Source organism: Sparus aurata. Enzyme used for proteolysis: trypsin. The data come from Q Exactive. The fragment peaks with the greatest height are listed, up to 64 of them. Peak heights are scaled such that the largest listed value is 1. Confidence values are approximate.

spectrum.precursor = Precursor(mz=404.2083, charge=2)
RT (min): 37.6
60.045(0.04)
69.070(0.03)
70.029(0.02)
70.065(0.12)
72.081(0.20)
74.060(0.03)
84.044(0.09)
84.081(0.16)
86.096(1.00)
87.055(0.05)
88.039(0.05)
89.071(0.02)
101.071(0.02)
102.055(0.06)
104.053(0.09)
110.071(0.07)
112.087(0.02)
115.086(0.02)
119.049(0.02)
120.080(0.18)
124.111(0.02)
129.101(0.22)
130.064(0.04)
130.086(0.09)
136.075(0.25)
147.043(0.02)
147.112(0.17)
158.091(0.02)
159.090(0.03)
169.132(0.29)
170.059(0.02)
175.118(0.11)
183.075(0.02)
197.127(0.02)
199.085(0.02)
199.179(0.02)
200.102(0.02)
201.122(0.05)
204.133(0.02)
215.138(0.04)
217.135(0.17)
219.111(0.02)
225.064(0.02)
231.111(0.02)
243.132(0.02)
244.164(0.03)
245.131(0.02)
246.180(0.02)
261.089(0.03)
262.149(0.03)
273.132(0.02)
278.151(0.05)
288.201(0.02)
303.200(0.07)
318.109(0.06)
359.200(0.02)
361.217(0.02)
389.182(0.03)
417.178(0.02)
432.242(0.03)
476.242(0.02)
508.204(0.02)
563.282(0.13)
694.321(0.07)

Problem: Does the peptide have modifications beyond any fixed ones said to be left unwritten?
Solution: No, none.

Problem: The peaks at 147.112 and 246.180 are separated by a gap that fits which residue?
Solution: Taking the difference yields 99.068, in agreement with valine (V), residue mass 99.068.

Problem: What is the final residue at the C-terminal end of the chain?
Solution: Residue: lysine (K).

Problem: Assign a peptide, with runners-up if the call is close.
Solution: LMMEGVK [99%]

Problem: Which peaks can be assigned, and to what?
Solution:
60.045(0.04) [?]
69.070(0.03) [?]
70.029(0.02) [?]
70.065(0.12) [?]
72.081(0.20) [immonium V]
74.060(0.03) [?]
84.044(0.09) [immonium E-18]
84.081(0.16) [immonium K-17]
86.096(1.00) [immonium L/I]
87.055(0.05) [?]
88.039(0.05) [?]
89.071(0.02) [?]
101.071(0.02) [?]
102.055(0.06) [immonium E]
104.053(0.09) [immonium M]
110.071(0.07) [?]
112.087(0.02) [?]
115.086(0.02) [?]
119.049(0.02) [?]
120.080(0.18) [?]
124.111(0.02) [?]
129.101(0.22) [y(1)-18]
130.064(0.04) [?]
130.086(0.09) [y(1)-17]
136.075(0.25) [?]
147.043(0.02) [?]
147.112(0.17) [y(1)]
158.091(0.02) [?]
159.090(0.03) [?]
169.132(0.29) [?]
170.059(0.02) [?]
175.118(0.11) [?]
183.075(0.02) [?]
197.127(0.02) [?]
199.085(0.02) [?]
199.179(0.02) [?]
200.102(0.02) [?]
201.122(0.05) [?]
204.133(0.02) [?]
215.138(0.04) [?]
217.135(0.17) [a(2)]
219.111(0.02) [?]
225.064(0.02) [?]
231.111(0.02) [?]
243.132(0.02) [?]
244.164(0.03) [?]
245.131(0.02) [b(2)]
246.180(0.02) [y(2)]
261.089(0.03) [ME internal]
262.149(0.03) [?]
273.132(0.02) [?]
278.151(0.05) [?]
288.201(0.02) [?]
303.200(0.07) [y(3)]
318.109(0.06) [MEG internal]
359.200(0.02) [?]
361.217(0.02) [?]
389.182(0.03) [?]
417.178(0.02) [MEGV internal]
432.242(0.03) [y(4)]
476.242(0.02) [?]
508.204(0.02) [?]
563.282(0.13) [y(5)]
694.321(0.07) [y(6)]

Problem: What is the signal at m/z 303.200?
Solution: m/z 303.200 corresponds to y(3), i.e. the last 3 residues (GVK), charge 1+.

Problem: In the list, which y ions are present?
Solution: y1, y2, y3, y4, y5 and y6.

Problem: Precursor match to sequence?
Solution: Expected m/z 404.2088; deviation -1.2 ppm.